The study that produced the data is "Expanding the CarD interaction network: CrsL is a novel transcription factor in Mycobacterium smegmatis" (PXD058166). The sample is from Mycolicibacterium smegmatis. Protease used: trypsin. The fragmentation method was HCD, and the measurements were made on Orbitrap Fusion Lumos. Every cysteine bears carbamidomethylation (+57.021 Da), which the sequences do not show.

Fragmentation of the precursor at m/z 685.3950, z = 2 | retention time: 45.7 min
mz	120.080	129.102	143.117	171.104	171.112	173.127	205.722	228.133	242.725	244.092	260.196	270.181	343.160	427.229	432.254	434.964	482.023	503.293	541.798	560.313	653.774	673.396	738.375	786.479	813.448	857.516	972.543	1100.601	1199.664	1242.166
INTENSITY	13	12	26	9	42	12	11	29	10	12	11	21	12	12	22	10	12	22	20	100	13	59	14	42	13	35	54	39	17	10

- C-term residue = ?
  R (arginine).

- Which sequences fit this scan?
    AVVQDALLGAGLSR (0.99)

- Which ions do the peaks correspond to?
  - y6, 560.31
- y7, 673.40
- y10, 972.54
- y8, 786.48
- b2, 171.11
- y11, 1100.60
- y9, 857.52
- internal VQ, 228.13
- a2, 143.12
- y5, 503.29
- y4, 432.25
- b3, 270.18
- y11-H2O^2+, 541.80
- y12, 1199.66
- internal VQD, 343.16
- internal QD, 244.09